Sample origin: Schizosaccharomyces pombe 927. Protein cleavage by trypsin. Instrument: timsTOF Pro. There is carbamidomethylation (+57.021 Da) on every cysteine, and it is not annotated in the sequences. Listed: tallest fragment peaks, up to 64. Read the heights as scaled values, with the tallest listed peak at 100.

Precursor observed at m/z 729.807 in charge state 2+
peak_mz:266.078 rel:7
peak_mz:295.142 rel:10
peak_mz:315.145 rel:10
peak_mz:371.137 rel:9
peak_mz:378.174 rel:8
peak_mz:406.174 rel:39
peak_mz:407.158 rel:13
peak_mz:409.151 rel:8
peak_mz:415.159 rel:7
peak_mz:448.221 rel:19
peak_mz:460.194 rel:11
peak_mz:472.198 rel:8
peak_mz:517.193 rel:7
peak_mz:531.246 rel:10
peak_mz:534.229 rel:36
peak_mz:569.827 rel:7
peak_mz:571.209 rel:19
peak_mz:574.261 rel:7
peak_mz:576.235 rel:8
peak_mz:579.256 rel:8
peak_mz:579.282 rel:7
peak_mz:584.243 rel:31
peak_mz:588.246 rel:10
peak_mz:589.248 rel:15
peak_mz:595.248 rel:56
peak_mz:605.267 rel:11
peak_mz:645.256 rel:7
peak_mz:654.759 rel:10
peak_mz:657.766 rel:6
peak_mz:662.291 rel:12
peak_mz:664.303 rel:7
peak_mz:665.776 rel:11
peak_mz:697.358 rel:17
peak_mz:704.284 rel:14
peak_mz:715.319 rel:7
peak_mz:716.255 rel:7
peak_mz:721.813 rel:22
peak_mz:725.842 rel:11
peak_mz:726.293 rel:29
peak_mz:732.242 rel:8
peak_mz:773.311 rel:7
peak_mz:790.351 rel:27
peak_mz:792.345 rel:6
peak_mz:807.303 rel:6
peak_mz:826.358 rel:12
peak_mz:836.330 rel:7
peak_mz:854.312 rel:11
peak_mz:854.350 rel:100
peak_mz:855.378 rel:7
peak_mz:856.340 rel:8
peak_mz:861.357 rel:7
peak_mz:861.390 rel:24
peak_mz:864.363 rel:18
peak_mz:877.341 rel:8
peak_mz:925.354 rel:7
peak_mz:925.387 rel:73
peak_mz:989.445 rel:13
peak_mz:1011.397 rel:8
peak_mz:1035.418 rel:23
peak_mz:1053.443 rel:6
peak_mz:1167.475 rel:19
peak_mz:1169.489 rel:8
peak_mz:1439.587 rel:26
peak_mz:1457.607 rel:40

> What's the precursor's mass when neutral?
A neutral mass of 1457.599 Da follows from (m/z − 1.00728) × 2.

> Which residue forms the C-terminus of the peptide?
R = arginine.

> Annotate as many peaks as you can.
448.221,y4
595.248,y5 +M[+15.9949]
726.293,y6 +M
854.350,y7 +Q
925.387,y8 +A
1053.443,y9 +Q
1167.475,y10 +N
584.243,y10(2+)
665.776,y11(2+) +Y
406.174,b4
534.229,b5 +Q
605.267,b6 +A
864.363,b8 +QM
1011.397,b9 +M[+15.9949]
662.291,y6-CH4SO
790.351,y7-CH4SO
836.330,y7-H2O
861.390,y8-CH4SO
989.445,y9-CH4SO
1035.418,y9-H2O
588.246,b6-NH3
715.319,b7-H2O
378.174,a4

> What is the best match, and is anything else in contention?
GAYNQAQMM[+15.9949]ESGR
Reliability: 95%
Runners-up: GAYNQAQM[+15.9949]MESGR, 5%

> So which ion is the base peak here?
For m/z 854.350, the assignment is y7: the last 7 residues (QMMESGR), charge 1+.

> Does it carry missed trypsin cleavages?
Missed cleavages: none.

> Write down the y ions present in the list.
y4, y5, y6, y7, y8, y9, y10 and y11.

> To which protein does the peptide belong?
ATP synthase subunit alpha, mitochondrial (atp1, P24487), residues 46 to 58.